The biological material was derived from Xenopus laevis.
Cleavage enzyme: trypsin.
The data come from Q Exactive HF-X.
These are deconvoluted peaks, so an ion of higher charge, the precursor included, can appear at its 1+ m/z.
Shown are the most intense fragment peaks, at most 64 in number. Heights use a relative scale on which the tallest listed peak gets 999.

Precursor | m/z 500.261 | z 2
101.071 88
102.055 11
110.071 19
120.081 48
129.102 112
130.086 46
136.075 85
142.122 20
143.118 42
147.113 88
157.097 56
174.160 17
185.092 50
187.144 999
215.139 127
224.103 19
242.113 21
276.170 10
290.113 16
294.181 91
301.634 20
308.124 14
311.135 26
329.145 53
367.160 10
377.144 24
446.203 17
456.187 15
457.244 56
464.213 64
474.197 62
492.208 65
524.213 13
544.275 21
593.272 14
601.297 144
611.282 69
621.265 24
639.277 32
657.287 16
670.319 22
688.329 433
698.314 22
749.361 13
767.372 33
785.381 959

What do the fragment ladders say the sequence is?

Precursor m/z 500.261 at 2+ works out to 998.507 Da neutral mass.

y-ion series, C-terminus onward, starting at 19.018 (water plus a proton):
y1 147.113: +128.095 = K
y2 294.181: +147.068 = F
y3 457.244: +163.063 = Y
y4 544.275: +87.031 = S
y5 601.297: +57.022 = G
y6 688.329: +87.032 = S
y7 785.381: +97.052 = P
From the end of the y ladder to the whole peptide (MH+): 214.13 = maybe L/I + T; order not shown

Result: [214.13 Da]PSGSYFK, incomplete where a mass is shown.

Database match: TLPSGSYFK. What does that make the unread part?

Gap 214.13 -> TL (214.132)
The whole peptide comes to 998.507 Da, against 998.507 measured.

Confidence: firm, 99%
What each peak is: Imm-F at 120.081, y1-H2O at 129.102, y1-NH3 at 130.086, Imm-Y at 136.075, y1 at 147.113, PS-CO internal at 157.097, PS internal at 185.092, a2 at 187.144, b2 at 215.139, PSG-H2O internal at 224.103, PSG internal at 242.113, y2-H2O at 276.170, GSY-H2O internal at 290.113, y2 at 294.181, GSY internal at 308.124, PSGS internal at 329.145, y3 at 457.244, PSGSY internal at 492.208, y4 at 544.275, y5 at 601.297, PSGSYF internal at 639.277, y6-H2O at 670.319, y6 at 688.329, y7-H2O at 767.372, y7 at 785.381